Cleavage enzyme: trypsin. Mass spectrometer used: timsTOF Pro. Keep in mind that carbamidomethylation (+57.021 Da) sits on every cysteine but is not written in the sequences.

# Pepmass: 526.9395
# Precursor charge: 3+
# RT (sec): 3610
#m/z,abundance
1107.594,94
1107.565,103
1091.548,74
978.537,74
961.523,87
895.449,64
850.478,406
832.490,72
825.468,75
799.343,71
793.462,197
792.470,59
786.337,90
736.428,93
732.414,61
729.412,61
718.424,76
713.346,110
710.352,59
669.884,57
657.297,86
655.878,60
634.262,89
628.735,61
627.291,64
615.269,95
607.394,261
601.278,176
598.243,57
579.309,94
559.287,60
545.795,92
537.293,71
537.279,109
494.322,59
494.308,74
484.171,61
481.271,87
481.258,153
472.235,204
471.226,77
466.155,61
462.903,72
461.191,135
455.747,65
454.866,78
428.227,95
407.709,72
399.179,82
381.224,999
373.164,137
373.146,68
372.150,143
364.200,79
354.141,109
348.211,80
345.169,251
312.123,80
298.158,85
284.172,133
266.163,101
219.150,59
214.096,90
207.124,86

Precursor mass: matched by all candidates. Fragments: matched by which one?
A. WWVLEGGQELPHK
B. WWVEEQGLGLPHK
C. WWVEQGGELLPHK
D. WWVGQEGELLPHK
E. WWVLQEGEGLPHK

The peptide is WWVEQGGELLPHK (C). Matched fragment ions of the b and y series: 6 for A, 8 for B, 12 for C, 9 for D and 6 for E.

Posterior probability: 99%
Explained peaks: 284.172 (y(2) +HK), 381.224 (y(3) +P), 494.308 (y(4) +L), 607.394 (y(5) +L), 736.428 (y(6) +E), 793.462 (y(7) +G), 850.478 (y(8) +G), 978.537 (y(9) +Q), 1107.565 (y(10) +E), 373.164 (b(2) +WW), 472.235 (b(3) +V), 601.278 (b(4) +E), 266.163 (y(2)-H2O), 364.200 (y(3)-NH3), 718.424 (y(6)-H2O), 961.523 (y(9)-NH3), 481.258 (y(9)-NH3²⁺), 345.169 (a(2)), 372.150 (int EQGG)